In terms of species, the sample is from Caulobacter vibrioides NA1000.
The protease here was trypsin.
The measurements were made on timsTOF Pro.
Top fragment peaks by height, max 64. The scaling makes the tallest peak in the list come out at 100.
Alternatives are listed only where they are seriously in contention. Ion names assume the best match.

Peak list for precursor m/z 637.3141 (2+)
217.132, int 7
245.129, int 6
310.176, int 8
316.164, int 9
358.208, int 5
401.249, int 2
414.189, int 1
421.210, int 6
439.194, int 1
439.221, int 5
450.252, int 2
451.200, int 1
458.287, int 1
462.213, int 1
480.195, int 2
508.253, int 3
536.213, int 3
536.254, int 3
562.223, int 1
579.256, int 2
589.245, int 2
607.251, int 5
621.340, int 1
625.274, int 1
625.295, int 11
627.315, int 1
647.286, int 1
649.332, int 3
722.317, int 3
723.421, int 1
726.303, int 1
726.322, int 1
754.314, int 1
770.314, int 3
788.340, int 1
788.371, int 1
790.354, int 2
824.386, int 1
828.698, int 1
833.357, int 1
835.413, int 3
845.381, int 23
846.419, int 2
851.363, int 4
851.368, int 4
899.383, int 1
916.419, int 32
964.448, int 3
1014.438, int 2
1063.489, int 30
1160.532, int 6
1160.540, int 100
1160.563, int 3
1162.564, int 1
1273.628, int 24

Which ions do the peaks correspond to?
310.176 (y2 +YK) | 439.221 (y3 +E) | 625.295 (y4 +W) | 845.381 (y6 +GY) | 916.419 (y7 +A) | 1063.489 (y8 +F) | 1160.540 (y9 +P) | 358.208 (b3 +IPF) | 649.332 (b6 +AGY) | 835.413 (b7 +W) | 964.448 (b8 +E) | 421.210 (y3-H2O) | 414.189 (y6-H2O^2) | 899.383 (y7-NH3) | 621.340 (a6) | 1273.628 (prec) | 217.132 (int(PF-CO)) | 245.129 (int(PF)) | 316.164 (int(PFA)) | 439.194 (int(FAGY)) | 536.213 (int(GYWE))

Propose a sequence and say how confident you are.
  IPFAGYWEYK (prob. 99%)

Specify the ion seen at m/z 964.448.
The ion observed at m/z 964.448 is b8. It represents the first 8 residues (IPFAGYWE), charge 1+.

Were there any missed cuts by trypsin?
None were missed.